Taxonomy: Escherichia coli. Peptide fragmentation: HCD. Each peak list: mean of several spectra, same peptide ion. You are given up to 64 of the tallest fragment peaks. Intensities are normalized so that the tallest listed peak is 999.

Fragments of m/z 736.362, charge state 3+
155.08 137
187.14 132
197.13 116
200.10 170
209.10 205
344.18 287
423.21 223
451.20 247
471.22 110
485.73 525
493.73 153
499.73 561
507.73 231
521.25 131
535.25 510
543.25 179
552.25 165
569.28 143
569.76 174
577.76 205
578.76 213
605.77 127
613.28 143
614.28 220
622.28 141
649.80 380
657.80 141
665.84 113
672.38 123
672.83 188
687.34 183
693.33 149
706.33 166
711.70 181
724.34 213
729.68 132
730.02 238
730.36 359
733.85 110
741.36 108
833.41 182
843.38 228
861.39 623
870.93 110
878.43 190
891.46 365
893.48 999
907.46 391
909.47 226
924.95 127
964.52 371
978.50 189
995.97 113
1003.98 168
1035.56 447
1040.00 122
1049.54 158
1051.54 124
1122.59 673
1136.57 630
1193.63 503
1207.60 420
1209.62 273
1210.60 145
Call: GAAGGHTATHH[Oxidation]ASAAPARPQPVE (0.75) or GAAGGHTATH[Oxidation]HASAAPARPQPVE (0.25)
Organism: Escherichia coli
What each peak is, assuming the first:
197.13: internal PV
200.10: b3+
344.18: y3+
423.21: a6+
451.20: b6+
507.73: b11++
543.25: b12++
552.25: b7+
577.76: b13-H2O++
613.28: b14-H2O++
622.28: b14++
657.80: b15++
706.33: b16++
724.34: b9+
730.36: p-H2O+++
833.41: a10+
843.38: b10-H2O+
861.39: b10+
893.48: y8+
964.52: y9+
995.97: y20-NH3++
1035.56: y10+
1040.00: y21++
1122.59: y11+
1193.63: y12+